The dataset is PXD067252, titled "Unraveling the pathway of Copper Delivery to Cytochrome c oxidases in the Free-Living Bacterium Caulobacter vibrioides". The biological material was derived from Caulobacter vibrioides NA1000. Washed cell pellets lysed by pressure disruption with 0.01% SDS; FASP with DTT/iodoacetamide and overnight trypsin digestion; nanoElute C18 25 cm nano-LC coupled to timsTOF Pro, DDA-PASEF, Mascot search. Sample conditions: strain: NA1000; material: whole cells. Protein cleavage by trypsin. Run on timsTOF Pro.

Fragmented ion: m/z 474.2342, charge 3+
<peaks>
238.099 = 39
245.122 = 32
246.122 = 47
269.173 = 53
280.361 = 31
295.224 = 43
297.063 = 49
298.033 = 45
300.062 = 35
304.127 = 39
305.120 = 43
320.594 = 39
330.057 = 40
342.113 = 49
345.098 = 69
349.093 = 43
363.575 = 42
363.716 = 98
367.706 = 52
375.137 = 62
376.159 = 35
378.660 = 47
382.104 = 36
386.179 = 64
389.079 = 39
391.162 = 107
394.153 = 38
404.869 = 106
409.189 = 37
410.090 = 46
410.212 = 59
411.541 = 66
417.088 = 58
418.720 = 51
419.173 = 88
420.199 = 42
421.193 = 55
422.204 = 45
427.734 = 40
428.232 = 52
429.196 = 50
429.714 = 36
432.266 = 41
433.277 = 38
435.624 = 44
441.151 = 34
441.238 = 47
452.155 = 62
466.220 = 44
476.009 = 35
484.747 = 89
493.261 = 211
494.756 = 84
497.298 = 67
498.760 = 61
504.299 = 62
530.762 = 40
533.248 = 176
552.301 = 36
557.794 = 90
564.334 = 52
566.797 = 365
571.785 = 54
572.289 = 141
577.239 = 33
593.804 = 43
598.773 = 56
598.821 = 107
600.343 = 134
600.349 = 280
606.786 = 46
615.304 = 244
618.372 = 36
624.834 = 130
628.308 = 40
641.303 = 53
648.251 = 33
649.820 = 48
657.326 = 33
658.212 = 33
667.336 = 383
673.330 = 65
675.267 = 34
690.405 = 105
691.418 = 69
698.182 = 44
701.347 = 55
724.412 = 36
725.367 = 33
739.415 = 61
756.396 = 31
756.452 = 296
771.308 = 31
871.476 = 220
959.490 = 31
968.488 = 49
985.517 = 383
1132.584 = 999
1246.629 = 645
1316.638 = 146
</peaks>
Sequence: SSNFNDRPAVASR
Estimated confidence: high, 99%
Other candidates: none
Modifications: none
Precursor mass error: -3.3 ppm
Backbone bonds with an ion: 7 of 12
Protein: 3-oxoacyl-[acyl-carrier-protein] synthase 1 (CCNA_03835, A0A0H3CCM3)
Protein positions: 206-218
Stretches of unproven order: P8-R13
Fragment matches:
mz,ion
245.122,y2-NH3
376.159,int. NFN
386.179,int. NDR
427.734,y8-NH3^2
484.747,y9-NH3^2
493.261,y9^2
533.248,int. FNDR
557.794,y10-H2O^2
566.797,y10^2
600.349,y6
615.304,y11-NH3^2
667.336,y12^2
739.415,y7-NH3
756.452,y7
871.476,y8
968.488,y9-NH3
985.517,y9
1132.584,y10
1246.629,y11
1316.638,y12-NH3